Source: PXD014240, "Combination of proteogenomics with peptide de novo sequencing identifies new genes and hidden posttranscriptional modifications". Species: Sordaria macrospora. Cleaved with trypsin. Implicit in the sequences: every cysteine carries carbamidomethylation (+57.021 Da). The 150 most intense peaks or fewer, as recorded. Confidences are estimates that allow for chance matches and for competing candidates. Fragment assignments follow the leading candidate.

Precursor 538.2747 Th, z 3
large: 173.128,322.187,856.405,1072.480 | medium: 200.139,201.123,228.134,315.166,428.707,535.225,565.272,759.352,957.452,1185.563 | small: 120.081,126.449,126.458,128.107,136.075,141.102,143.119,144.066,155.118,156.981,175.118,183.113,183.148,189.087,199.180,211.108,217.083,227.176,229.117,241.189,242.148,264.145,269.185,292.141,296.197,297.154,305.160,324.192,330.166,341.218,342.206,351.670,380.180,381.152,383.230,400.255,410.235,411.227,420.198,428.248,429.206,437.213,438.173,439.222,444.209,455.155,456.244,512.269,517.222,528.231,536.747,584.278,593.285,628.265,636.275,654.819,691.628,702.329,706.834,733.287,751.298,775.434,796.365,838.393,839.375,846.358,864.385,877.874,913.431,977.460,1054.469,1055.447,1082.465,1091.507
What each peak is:
175.118 y1
322.187 y2
437.213 y3
565.272 y4
702.329 y5
351.670 y5++
759.352 y6
380.180 y6++
856.405 y7
428.707 y7++
957.452 y8
1072.480 y9
1185.563 y10
593.285 y10++
201.123 b2
315.166 b3
428.248 b4
305.160 y2-NH3
838.393 y7-H2O
839.375 y7-NH3
1054.469 y9-H2O
1055.447 y9-NH3
528.231 y9-NH3++
584.278 y10-H2O++
183.113 b2-H2O
297.154 b3-H2O
410.235 b4-H2O
411.227 b4-NH3
173.128 a2
400.255 a4
189.087 internal-DT-CO
199.180 internal-LI-CO
200.139 internal-IN-CO
217.083 internal-DT
227.176 internal-LI
228.134 internal-IN
229.117 internal-ID
292.141 internal-PGH
330.166 internal-IDT
341.218 internal-INL
381.152 internal-HQD
420.198 internal-PGHQ
438.173 internal-GHQD
456.244 internal-NLID
535.225 internal-PGHQD
120.081 imm. F
429.206 y7++ isotope
Best match: SINLIDTPGHQDFR [99%]
Modified residues: none; Molecular formula: C70H109N21O23; Mass error: +1.1 ppm; Share of listed intensity explained: 91%; Backbone bonds with an ion: 12 of 13; From protein: Tr-type G domain-containing protein (SMACR_07367, A0A8S8ZKA0); Protein positions: 132-145